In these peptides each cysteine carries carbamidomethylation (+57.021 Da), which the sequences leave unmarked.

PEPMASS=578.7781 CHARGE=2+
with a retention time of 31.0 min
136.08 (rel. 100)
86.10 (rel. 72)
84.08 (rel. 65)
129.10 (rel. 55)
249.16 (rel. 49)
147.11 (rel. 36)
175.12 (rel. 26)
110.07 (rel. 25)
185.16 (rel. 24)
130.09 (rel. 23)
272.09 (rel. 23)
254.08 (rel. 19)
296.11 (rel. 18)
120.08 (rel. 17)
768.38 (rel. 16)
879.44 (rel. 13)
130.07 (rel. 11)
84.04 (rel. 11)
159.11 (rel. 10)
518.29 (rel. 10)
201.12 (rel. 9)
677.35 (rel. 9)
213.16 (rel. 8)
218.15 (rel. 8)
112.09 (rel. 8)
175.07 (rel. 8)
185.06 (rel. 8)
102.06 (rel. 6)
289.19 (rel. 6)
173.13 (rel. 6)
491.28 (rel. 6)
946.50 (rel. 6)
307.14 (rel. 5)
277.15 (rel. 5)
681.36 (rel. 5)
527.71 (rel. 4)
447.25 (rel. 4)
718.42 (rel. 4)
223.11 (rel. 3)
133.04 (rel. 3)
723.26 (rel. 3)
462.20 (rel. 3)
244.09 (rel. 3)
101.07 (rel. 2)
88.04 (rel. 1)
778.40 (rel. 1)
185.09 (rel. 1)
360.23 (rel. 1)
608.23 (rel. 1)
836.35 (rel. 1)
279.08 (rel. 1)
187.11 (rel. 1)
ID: DSSVSYASAAAK [99%]
PTMs: none | Elemental formula: C48H77N13O20 | Precursor mass error: +0.7 ppm | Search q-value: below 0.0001
Peaks accounted for:
y1 +K	147.11
y2 +A	218.15
y3 +A	289.19
y4 +A	360.23
y5 +S	447.25
y6 +A	518.29
y7 +Y	681.36
y8 +S	768.38
y1-H2O	129.10
y1-NH3	130.09
y2-NH3	201.12
b2-H2O	185.06
b3-H2O	272.09
a1	88.04
a2	175.07
Imm-K-NH3	84.08
Imm-Y	136.08

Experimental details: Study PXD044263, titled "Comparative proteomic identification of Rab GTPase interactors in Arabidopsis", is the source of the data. Sample from Arabidopsis thaliana. Sample conditions: strain: Col-0; material: roots; treatment: naphthyl acetic acid; dose: 5 µM; time: 3 days after treatment (17 days growth); medium: 0.3x Murashige and Skoog, 1% sucrose, liquid; extract: anti-GFP co-immunoprecipitation of crosslinked microsomes. Digestion was done with trypsin. Data were collected on Q Exactive.